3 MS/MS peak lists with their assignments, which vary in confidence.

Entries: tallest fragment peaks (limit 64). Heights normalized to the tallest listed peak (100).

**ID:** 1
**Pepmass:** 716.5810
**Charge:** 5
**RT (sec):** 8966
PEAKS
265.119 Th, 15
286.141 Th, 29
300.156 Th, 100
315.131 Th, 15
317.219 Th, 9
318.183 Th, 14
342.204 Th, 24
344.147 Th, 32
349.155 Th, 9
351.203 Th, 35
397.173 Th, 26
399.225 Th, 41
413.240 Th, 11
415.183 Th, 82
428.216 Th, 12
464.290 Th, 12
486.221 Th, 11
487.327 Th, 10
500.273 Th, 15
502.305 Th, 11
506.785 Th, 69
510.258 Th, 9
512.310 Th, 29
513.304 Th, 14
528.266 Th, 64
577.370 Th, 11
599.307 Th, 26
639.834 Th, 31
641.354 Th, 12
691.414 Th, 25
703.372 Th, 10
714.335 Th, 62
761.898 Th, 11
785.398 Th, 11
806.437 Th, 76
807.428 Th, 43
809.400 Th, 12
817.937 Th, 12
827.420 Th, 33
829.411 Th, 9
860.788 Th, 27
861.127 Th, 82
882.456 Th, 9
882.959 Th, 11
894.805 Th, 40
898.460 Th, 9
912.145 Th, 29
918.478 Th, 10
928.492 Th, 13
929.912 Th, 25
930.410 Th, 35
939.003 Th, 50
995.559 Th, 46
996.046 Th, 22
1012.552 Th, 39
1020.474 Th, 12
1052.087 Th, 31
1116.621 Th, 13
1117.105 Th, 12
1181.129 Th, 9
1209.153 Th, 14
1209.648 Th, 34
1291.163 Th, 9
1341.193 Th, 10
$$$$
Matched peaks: b3 at 300.156; b4 at 415.183; y21³⁺ at 806.437; y9²⁺ at 506.785; b5 at 528.266; b7 at 714.335; y16²⁺ at 939.003; y17²⁺ at 995.559; y9 at 1012.552; y21²⁺+i at 1209.648; b8 at 827.420; DLD internal at 344.147; y18²⁺ at 1052.087; y11²⁺ at 639.834; y22³⁺ at 860.788; b4-H2O at 397.173; b6 at 599.307; LDL internal at 342.204; a5 at 500.273; GQE internal at 315.131; TY internal at 265.119; y21²⁺ at 1209.153; y19²⁺ at 1116.621; b8-H2O at 809.400; GQEL internal at 428.216; y14²⁺ at 817.937; LDLA internal at 413.240; y15²⁺+i at 882.959; y23²⁺ at 1341.193; y5 at 487.327; b9 at 898.460; b5-H2O at 510.258; YGQ internal at 349.155; y15²⁺ at 882.456; y3 at 317.219
Assignment: ADLDLADLATYGQELLLEIKDHEPHYQGIVAK - 0.99
Molecular formula: C161H252N40O52; Protein's organism: Nematostella vectensis

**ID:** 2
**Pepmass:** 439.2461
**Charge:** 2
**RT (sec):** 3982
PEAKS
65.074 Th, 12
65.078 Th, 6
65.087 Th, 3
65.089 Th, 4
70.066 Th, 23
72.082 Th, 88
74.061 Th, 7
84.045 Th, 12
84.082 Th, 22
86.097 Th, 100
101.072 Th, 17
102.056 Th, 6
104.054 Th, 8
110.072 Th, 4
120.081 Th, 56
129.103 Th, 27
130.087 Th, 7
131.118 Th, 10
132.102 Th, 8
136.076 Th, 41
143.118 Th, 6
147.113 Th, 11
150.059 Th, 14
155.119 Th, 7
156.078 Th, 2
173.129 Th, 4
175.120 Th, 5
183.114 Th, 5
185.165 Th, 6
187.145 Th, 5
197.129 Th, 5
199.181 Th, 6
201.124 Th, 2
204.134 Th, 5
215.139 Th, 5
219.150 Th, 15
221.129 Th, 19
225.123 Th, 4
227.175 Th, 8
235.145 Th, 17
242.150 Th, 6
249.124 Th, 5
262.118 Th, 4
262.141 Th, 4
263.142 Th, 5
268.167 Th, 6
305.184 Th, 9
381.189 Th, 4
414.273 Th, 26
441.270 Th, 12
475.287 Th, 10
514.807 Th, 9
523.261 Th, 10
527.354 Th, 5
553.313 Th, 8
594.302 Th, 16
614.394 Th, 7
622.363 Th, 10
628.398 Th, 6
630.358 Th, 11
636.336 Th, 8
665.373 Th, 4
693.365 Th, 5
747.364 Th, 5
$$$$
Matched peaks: imm. L/I at 86.097; imm. F at 120.081; y1-H2O at 129.103; imm. K-NH3 at 84.082; imm. Q at 101.072; imm. Q-NH3 at 84.045; y1 at 147.113; y5 at 636.336; y1-NH3 at 130.087; b2 at 242.150; y6-NH3 at 747.364; b2-NH3 at 225.123; y2 at 262.141
Assignment: LQFNIDK - 0.75

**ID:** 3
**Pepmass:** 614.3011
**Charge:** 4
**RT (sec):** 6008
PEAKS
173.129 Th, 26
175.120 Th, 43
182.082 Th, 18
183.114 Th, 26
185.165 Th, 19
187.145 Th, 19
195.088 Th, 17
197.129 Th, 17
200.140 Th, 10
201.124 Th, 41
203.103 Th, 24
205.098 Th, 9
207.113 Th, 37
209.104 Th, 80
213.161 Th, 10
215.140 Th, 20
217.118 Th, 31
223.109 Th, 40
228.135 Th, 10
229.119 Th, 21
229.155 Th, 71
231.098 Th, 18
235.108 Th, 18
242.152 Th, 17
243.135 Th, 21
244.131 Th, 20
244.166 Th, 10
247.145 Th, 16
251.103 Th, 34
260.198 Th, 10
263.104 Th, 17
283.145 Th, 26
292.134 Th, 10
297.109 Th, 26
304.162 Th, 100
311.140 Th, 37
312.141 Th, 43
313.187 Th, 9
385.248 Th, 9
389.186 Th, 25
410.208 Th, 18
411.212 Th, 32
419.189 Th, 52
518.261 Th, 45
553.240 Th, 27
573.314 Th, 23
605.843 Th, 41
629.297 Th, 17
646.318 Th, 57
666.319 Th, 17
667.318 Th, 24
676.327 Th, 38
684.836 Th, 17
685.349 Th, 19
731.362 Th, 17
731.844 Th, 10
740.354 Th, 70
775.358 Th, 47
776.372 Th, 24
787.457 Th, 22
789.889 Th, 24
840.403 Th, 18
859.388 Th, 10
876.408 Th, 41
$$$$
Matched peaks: y2 at 304.162; b2 at 209.104; b12²⁺ at 740.354; y5 at 646.318; y3 at 419.189; y6 at 775.358; y4 at 518.261; y1 at 175.120; VT internal at 201.124; y7 at 876.408; b11²⁺ at 676.327; b5 at 553.240; VT-H2O internal at 183.114; VT-CO internal at 173.129; b11-H2O²⁺ at 667.318; b13²⁺ at 789.889; TE-CO internal at 203.103; DL internal at 229.119; b14²⁺ at 840.403; TE internal at 231.098; y5-NH3 at 629.297; b6 at 666.319; y7-NH3 at 859.388; QV internal at 228.135; b12-NH3²⁺ at 731.844; QV-CO internal at 200.140
Assignment: AHTQDLLDRWDQVTEQVDER - 0.99
Molecular formula: C103H160N32O38; Protein's organism: Nematostella vectensis

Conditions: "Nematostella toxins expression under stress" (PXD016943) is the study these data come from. The sample was sourced from Nematostella vectensis. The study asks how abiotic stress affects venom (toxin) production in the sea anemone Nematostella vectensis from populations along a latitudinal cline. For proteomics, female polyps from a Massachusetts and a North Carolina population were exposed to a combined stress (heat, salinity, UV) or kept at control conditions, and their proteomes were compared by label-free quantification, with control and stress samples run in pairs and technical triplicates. Recorded for this sample: material: whole polyps (3 females pooled); strain: North Carolina population; treatment: control (20 °C, normal conditions). Digestion was done with trypsin. The peptide ions were fragmented by HCD; the mass spectrometer was Q Exactive.